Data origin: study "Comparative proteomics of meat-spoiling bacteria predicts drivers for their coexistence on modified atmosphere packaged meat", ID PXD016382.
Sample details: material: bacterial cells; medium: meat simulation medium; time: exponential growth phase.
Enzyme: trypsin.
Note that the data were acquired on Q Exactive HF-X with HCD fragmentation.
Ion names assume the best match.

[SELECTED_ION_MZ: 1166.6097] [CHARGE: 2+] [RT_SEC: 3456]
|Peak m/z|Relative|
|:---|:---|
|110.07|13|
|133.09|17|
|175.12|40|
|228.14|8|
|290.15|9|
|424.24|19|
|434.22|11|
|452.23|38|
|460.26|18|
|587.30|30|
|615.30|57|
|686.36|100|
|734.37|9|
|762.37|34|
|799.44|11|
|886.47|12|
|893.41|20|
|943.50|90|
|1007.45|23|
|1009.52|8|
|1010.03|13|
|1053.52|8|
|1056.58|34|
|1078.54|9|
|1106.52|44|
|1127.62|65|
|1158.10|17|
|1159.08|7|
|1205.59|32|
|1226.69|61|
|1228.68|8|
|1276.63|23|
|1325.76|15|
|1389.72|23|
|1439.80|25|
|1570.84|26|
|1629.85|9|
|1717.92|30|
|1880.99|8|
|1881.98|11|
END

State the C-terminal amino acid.
The residue is arginine (R).

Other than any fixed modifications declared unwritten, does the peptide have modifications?
Nope.

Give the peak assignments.
175.12 -> y1; 290.15 -> y2; 460.26 -> y4; 686.36 -> y6; 799.44 -> y7; 886.47 -> y8; 943.50 -> y9; 1056.58 -> y10; 1127.62 -> y11; 1226.69 -> y12; 1325.76 -> y13; 1439.80 -> y14; 1570.84 -> y15; 1717.92 -> y16; 1880.99 -> y17; 1009.52 -> y18++; 228.14 -> b2; 452.23 -> b4; 615.30 -> b5; 762.37 -> b6; 893.41 -> b7; 1007.45 -> b8; 1106.52 -> b9; 1205.59 -> b10; 1276.63 -> b11; 1389.72 -> b12; 434.22 -> b4-H2O; 424.24 -> a4; 587.30 -> a5; 734.37 -> a6; 1158.10 -> precursor-NH3++; 110.07 -> imm(H); 1010.03 -> y18++ iso1; 1881.98 -> y17 iso1

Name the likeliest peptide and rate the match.
1. INSHYFMNVVAIGSIPEAVDR [firm]